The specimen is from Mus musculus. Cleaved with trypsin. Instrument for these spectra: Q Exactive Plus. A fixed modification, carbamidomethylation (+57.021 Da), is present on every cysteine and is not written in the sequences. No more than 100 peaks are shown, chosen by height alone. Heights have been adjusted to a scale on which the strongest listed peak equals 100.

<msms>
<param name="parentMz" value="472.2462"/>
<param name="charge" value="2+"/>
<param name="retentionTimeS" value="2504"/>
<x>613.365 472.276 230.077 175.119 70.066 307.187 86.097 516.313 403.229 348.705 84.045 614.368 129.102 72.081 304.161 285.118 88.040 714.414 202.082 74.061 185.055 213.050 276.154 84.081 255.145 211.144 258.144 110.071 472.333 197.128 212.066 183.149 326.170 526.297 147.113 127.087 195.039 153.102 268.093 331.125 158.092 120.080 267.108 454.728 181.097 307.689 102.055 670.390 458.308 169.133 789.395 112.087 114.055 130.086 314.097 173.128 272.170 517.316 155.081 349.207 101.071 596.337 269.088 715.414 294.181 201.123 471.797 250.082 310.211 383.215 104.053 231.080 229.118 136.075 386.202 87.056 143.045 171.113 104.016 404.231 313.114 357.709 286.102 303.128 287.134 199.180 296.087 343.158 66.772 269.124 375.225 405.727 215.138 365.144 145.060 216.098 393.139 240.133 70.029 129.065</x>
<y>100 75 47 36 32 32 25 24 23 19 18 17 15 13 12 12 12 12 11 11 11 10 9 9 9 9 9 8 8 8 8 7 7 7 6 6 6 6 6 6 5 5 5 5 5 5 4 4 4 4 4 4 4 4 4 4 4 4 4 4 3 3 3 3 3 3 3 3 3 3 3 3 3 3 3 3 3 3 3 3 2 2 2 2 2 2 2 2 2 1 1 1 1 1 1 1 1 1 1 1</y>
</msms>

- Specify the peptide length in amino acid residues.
  8 residues.

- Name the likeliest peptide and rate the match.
  1. DNTPLVER (prob. 0.99)

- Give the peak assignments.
  70.066 = Imm-P, 72.081 = Imm-V, 74.061 = Imm-T, 84.045 = Imm-E-H2O, 86.097 = Imm-L/I, 87.056 = Imm-N, 88.040 = a1, 102.055 = Imm-E, 112.087 = Imm-R-NH3, 158.092 = y1-NH3, 175.119 = y1, 183.149 = int(PL-CO), 201.123 = int(VE-CO), 202.082 = a2, 211.144 = int(PL), 212.066 = b2-H2O, 213.050 = b2-NH3, 216.098 = int(NT), 229.118 = int(VE), 230.077 = b2, 231.080 = b2 iso1, 287.134 = y2-NH3, 303.128 = a3, 304.161 = y2, 307.187 = y5 2+, 307.689 = y5 2+ iso1, 310.211 = int(PLV), 313.114 = b3-H2O, 314.097 = b3-NH3, 331.125 = b3, 348.705 = y6-H2O 2+, 349.207 = y6-H2O 2+ iso1, 357.709 = y6 2+, 386.202 = y3-NH3, 403.229 = y3, 404.231 = y3 iso1, 405.727 = y7-H2O 2+, 516.313 = y4, 517.316 = y4 iso1, 596.337 = y5-NH3, 613.365 = y5, 614.368 = y5 iso1, 714.414 = y6, 715.414 = y6 iso1

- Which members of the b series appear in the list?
  b2 and b3.

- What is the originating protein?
  Signal recognition particle subunit SRP68 (Srp68, Q8BMA6), residues 548 to 555.

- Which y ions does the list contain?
  y1, y2, y3, y4, y5 and y6.